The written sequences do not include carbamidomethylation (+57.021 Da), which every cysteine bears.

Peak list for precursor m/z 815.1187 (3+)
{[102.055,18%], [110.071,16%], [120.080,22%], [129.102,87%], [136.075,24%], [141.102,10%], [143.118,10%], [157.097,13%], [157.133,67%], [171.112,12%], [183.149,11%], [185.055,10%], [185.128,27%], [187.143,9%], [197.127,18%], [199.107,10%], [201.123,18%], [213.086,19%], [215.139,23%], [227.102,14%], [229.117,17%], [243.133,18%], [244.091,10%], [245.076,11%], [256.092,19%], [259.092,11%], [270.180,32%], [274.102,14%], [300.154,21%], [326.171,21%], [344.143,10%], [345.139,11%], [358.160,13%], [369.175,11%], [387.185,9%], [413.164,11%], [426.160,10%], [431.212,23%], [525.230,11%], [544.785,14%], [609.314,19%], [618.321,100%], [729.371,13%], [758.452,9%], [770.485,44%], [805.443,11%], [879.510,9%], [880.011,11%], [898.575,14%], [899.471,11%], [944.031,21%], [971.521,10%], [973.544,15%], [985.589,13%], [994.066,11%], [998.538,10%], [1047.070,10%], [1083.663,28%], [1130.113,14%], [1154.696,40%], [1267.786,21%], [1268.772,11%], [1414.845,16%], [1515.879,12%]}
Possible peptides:
- AIDSAVEELTFIAGQKPVVTRAK - 0.90
Modified residues: none | Chemical formula: C109H183N29O34 | Calculated mass: 2442.3482 Da | Explained intensity: 47% | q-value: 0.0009 | Protein: Large ribosomal subunit protein uL5 (rplE, P12877) | Position in protein: 49-71 | Order not fixed by the main ion series: A1-I2, A5-V6, E8-L9, G14-Q15, P17-K23
Peak labels:
* 102.055 = immonium E
* 120.080 = immonium F
* 129.102 = y1-H2O
* 157.133 = a2
* 185.128 = b2
* 201.123 = y2-NH3
* 256.092 = internal-DSA-H2O
* 274.102 = internal-DSA
* 300.154 = b3
* 358.160 = internal-VEE
* 369.175 = b4-H2O
* 387.185 = b4
* 758.452 = y14^2
* 770.485 = y7
* 879.510 = y16^2
* 880.011 = y16^2+i
* 898.575 = y8
* 944.031 = y17^2
* 1083.663 = y10
* 1130.113 = y21^2
* 1154.696 = y11
* 1267.786 = y12
* 1414.845 = y13
* 1515.879 = y14

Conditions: Organism: Bacillus subtilis subsp. subtilis str. 168. Sample details: strain: 168 trp+; material: cells (intracellular proteins); extract: Lys-C digest; method: Q Exactive, HCD. Fragmentation used: HCD.